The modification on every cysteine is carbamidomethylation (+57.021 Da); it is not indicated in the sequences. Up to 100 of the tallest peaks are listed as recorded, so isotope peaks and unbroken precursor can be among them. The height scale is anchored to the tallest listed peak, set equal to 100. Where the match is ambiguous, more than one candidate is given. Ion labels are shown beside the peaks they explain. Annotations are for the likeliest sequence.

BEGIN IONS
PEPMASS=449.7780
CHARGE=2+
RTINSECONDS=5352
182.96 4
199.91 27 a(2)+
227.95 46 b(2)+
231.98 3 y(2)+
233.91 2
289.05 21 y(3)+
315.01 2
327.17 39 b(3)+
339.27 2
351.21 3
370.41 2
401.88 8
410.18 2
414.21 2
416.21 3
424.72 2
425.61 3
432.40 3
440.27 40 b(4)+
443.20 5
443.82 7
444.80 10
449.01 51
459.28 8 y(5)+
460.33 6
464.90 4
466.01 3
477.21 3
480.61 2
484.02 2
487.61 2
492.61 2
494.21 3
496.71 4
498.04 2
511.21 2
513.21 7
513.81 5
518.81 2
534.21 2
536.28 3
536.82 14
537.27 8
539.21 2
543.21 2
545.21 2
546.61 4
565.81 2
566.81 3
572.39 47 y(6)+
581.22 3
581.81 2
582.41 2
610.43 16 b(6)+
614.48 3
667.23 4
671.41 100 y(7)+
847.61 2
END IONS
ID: NIVIGLGGR
Match probability: 99%
Runners-up: -
Modifications: none | Chemical formula: C39H71N13O11 | Calculated monoisotopic mass: 897.5396 Da | Intensity explained: 61% | Cleavages seen: 5 of 8 | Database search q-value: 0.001 | Source protein: Formate--tetrahydrofolate ligase (fhs, A0A5K7Z410) | Measured neutral mass: 897.541 Da

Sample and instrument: Sample origin: Desulfosarcina variabilis str. Montpellier. Sample details: strain: 3be13; material: cell pellet. The peptides result from digestion with trypsin. MS instrument: Bruker Daltonics amaZon series. The fragment scans are low resolution (about ±0.5 m/z).